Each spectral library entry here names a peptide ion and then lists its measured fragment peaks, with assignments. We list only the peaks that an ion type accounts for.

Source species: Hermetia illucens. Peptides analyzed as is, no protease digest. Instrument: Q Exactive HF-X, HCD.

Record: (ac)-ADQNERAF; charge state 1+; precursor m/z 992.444
84.045 14 immonium E-H2O
87.056 3 immonium N
101.071 6 immonium Q
112.087 5 immonium R-NH3
114.055 4 b1
229.082 11 b2
237.125 3 y2
357.139 13 b3
358.136 9 internal-DQN
372.150 4 internal-QNE
393.224 39 y3
454.152 5 b4-NH3
471.187 12 b4
487.179 3 internal-DQNE
522.269 7 y4
528.254 4 internal-QNER
583.206 3 b5-NH3
600.228 11 b5
619.282 9 y5-NH3
636.319 6 y5
728.336 6 a6
746.362 12 y6-H2O
747.343 10 y6-NH3
756.324 24 b6
764.370 100 y6
827.365 11 b7
974.437 5 parent-H2O
975.424 4 parent-NH3
Conf.: 99%

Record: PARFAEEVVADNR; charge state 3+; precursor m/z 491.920
102.056 22 immonium E
112.088 11 immonium R-NH3
120.081 37 immonium F
141.103 8 a2
154.098 6 b3-H2O 2+
169.098 9 b2
175.120 16 y1
272.134 10 y2-NH3
289.163 100 y2
336.676 14 b6 2+
392.187 7 b7-H2O 2+
401.198 36 b7 2+
404.192 19 y3
475.227 72 y4
543.303 9 b5
574.294 64 y5
672.351 19 b6
673.361 22 y6
773.391 18 a7
801.391 93 b7
872.463 12 a8
900.465 26 b8
Conf.: 99%